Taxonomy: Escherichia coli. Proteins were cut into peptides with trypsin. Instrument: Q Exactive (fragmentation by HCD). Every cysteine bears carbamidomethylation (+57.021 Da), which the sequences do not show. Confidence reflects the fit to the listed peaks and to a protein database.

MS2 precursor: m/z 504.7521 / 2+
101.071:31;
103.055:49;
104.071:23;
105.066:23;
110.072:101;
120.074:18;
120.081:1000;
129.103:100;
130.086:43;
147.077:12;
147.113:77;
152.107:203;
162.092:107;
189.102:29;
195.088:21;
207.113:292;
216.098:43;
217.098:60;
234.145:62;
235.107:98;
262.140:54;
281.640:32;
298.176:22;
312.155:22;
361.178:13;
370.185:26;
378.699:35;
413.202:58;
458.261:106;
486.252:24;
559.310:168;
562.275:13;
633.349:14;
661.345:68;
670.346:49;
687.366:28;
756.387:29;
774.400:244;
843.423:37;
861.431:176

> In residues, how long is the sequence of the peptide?
8 residues.

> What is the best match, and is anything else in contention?
1) FSSQTK[Crotonyl]DK [secure, 99%]

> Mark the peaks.
Q immonium	101.071
F immonium	120.081
y(1)-H2O	129.103
y(1)-NH3	130.086
y(1)	147.113
a(2)	207.113
int(SQ)	216.098
b(2)-H2O	217.098
b(2)	235.107
y(2)	262.140
int(TK[Crotonyl])	298.176
int(K[Crotonyl]D)	312.155
y(6)-H2O++	378.699
int(TK[Crotonyl]D)	413.202
y(3)	458.261
y(4)	559.310
y(5)-NH3	670.346
y(5)	687.366
y(6)-H2O	756.387
y(6)	774.400
y(7)-H2O	843.423
y(7)	861.431

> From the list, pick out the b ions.
b2.

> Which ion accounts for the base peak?
What appears at m/z 120.081 is F immonium, namely the immonium ion of phenylalanine.

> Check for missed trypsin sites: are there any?
No.

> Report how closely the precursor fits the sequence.
Calculation gives m/z 504.7535, hence an error of -2.7 ppm.